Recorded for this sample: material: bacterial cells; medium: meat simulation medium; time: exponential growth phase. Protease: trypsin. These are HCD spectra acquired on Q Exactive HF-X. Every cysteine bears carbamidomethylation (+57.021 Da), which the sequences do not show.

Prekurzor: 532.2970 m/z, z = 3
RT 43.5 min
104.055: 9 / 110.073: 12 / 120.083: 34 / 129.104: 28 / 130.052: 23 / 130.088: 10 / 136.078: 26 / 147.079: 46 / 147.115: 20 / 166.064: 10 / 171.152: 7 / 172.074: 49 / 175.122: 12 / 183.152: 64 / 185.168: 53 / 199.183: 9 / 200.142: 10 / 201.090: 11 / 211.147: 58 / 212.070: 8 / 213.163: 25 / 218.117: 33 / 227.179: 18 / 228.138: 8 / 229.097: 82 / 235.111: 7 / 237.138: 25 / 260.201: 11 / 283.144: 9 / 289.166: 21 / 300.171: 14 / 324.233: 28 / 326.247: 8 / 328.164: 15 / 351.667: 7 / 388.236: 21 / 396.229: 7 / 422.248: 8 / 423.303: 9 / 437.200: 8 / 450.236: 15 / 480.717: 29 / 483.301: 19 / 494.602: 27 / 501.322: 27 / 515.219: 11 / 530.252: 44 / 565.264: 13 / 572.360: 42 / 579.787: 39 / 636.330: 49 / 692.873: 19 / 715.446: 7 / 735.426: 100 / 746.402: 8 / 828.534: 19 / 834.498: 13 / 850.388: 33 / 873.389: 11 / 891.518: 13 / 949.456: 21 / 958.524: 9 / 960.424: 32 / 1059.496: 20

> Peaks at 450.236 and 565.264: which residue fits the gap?
The difference is 115.028, which corresponds to aspartate (D), residue mass 115.027.

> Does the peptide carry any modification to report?
No modifications to list.

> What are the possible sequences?
1) IPLLVVSGNHDSSTR (confidence 0.99)

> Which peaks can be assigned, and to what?
imm. H (110.073), y1 (175.122), a2 (183.152), b2 (211.147), b3 (324.233), internal LLV (326.247), y6^2+ (351.667), internal PLLV (423.303), y8^2+ (437.200), y4 (450.236), y9^2+ (480.717), y14^3+ (494.602), y10^2+ (530.252), y5 (565.264), y11^2+ (579.787), y12^2+ (636.330), y13^2+ (692.873), y8 (873.389), y9 (960.424), y10 (1059.496)
Probable second peptide in the scan: NGGVYALVGGR (2+), giving b2 (172.074), b3 (229.097), y3 (289.166), b4 (328.164), y4 (388.236), y5 (501.322), y6 (572.360), y7 (735.426), y8 (834.498), y9 (891.518)